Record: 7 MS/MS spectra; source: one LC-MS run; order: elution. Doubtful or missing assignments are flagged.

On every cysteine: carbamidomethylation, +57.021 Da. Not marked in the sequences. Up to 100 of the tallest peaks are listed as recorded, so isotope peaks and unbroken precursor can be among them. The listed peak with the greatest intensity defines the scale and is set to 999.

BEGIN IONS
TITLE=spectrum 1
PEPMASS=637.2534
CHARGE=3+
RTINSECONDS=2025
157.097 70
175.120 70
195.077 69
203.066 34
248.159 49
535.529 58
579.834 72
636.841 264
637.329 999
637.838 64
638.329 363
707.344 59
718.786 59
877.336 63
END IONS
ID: GVSDDSCCGGAHAQEMTK, 60%
Assigned peaks: 157.097 b2+, 203.066 int SD, 248.159 y2+, 707.344 y6+, 718.786 y13++, 877.336 y16++

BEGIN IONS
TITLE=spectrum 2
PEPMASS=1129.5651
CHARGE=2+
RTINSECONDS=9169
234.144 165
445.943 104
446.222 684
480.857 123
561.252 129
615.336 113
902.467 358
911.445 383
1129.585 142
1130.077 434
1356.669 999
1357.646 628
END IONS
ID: TKEMLDALPSLEGQLADPDSK, 60%
Assigned peaks: 234.144 y2+, 446.222 y4+, 561.252 y5+, 902.467 b8+, 1356.669 y13+

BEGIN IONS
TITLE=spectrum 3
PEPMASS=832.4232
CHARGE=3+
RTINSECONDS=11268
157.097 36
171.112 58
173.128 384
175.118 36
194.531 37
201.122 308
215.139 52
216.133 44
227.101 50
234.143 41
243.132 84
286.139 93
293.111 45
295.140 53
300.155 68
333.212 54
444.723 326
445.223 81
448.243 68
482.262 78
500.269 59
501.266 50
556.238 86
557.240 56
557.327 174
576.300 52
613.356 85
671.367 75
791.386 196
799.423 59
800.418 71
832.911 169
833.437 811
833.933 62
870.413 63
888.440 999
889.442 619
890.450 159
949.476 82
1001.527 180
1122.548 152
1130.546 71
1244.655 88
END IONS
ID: SILEGILLDTM[+15.9949]YEIPSQQDVSK, 90%
Calculated monoisotopic mass: 2494.2513 Da
Mass error: -1.4 ppm
Bonds covered: 10 of 21
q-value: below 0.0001
Order not shown by the fragments: S1-I2, L3-G5, L7-E13, S16-Q17, S21-K22
Assigned peaks: 171.112 int GI, 173.128 a2+, 201.122 b2+, 215.139 int LE-CO, 216.133 y2-H2O+, 234.143 y2+, 243.132 int LE, 293.111 int YE, 300.155 int LEG, 333.212 y3+, 444.723 y8++, 445.223 y8++ isotope, 448.243 y4+, 482.262 b5-H2O+, 500.269 b5+, 501.266 y9++, 556.238 int PSQQD, 557.240 int PSQQD isotope, 576.300 y5+, 613.356 b6+, 791.386 y7+, 888.440 y8+, 889.442 y8+ isotope, 890.450 y8+ 2nd isotope, 1001.527 y9+

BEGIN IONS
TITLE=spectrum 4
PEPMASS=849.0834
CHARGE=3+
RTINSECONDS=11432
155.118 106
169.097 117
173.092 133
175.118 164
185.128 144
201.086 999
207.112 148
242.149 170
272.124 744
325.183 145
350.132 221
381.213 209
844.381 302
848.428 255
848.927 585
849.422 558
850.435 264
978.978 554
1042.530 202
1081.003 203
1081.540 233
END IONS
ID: AEALGFLGVAESATHHEMAELYAK, 90%
Calculated monoisotopic mass: 2544.2319 Da
Mass error: -1.4 ppm
Bonds covered: 5 of 23
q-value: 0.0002
Order not shown by the fragments: A1-E2, L4-F6, L7-V9, A10-L21, Y22-K24
Assigned peaks: 173.092 a2+, 185.128 int AL, 201.086 b2+, 242.149 int ALG, 272.124 b3+, 381.213 y3+, 844.381 y15++, 978.978 y18++

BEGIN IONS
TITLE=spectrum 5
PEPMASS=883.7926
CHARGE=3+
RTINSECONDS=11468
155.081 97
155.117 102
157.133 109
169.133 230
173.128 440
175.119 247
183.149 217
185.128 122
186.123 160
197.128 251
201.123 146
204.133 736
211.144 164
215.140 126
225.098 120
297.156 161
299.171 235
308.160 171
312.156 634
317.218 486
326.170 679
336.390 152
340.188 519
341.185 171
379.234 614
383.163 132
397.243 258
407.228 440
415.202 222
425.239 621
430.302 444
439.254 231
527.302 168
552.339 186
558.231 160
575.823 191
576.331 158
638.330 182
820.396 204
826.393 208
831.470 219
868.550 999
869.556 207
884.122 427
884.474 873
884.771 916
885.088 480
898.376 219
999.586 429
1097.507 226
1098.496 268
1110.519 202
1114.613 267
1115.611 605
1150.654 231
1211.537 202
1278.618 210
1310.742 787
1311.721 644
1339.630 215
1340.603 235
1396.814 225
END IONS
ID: [-17.0265]-QLTVADSHFDNKPVDMPLEVLLGK, 90%
Calculated monoisotopic mass: 2648.3520 Da
Mass error: +1.5 ppm
Bonds covered: 11 of 23
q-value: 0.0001
Order not shown by the fragments: Q1-T3, A5-D10, P13-V14, P17-V20, G23-K24
Assigned peaks: 173.128 int TV-CO, 183.149 int PL-CO, 186.123 y2-H2O+, 197.128 a2+, 201.123 int TV, 204.133 y2+, 211.144 int PL, 215.140 int LT, 225.098 int SH, 308.160 b3-H2O+, 312.156 int PVD, 317.218 y3+, 326.170 b3+, 340.188 int PLE, 397.243 a4+, 407.228 b4-H2O+, 425.239 b4+, 430.302 y4+, 439.254 int PLEV, 552.339 int PLEVL, 868.550 y8+, 869.556 y8+ isotope, 999.586 y9+, 1097.507 b10+, 1110.519 b20++, 1114.613 y10+, 1211.537 b11+, 1310.742 y12+, 1339.630 b12+

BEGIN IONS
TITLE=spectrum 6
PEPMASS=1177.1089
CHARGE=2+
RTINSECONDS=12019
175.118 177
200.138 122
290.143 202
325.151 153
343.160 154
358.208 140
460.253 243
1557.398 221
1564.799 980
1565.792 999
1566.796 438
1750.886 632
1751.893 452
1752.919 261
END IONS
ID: QVDFLSVGSNDLTQYLLAVDR, 90%
Calculated monoisotopic mass: 2352.1961 Da
Mass error: +3.0 ppm
Bonds covered: 6 of 20
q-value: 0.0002
Order not shown by the fragments: Q1-D3, F4-L5, S6-V7, G8-L17, A18-V19
Assigned peaks: 175.118 y1+, 200.138 a2+, 290.143 y2+, 325.151 b3-H2O+, 343.160 b3+, 460.253 y4+, 1564.799 y14+, 1565.792 y14+ isotope, 1566.796 y14+ 2nd isotope, 1750.886 y16+, 1751.893 y16+ isotope

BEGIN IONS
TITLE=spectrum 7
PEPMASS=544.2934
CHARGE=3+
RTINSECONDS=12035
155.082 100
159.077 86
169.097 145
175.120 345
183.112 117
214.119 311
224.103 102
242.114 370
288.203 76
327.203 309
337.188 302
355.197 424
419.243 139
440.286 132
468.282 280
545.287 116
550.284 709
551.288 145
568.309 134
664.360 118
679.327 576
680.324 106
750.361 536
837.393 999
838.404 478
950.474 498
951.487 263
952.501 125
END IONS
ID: VNPGSLILSAEMMLR, 99%
Calculated monoisotopic mass: 1629.8582 Da
Mass error: +0.1 ppm
Bonds covered: 10 of 14
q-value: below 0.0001
Order not shown by the fragments: V1-N2, P3-L6
Assigned peaks: 155.082 int PG, 159.077 int SA, 175.120 y1+, 214.119 b2+, 224.103 int PGS-H2O, 242.114 int PGS, 288.203 y2+, 355.197 int PGSL, 419.243 y3+, 468.282 int PGSLI, 550.284 y4+, 551.288 y4+ isotope, 568.309 b6+, 664.360 b7-NH3+, 679.327 y5+, 750.361 y6+, 837.393 y7+, 838.404 y7+ isotope, 950.474 y8+

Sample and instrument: Species sampled: Pseudomonas aeruginosa PAO1. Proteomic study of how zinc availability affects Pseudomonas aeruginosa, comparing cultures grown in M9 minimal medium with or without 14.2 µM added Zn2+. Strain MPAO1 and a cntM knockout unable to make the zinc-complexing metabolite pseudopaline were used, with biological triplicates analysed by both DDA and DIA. The sample: material: cells; medium: M9 minimal medium; time: 16 h (mid-log phase). Digestion enzyme: trypsin. Instrument: Q Exactive.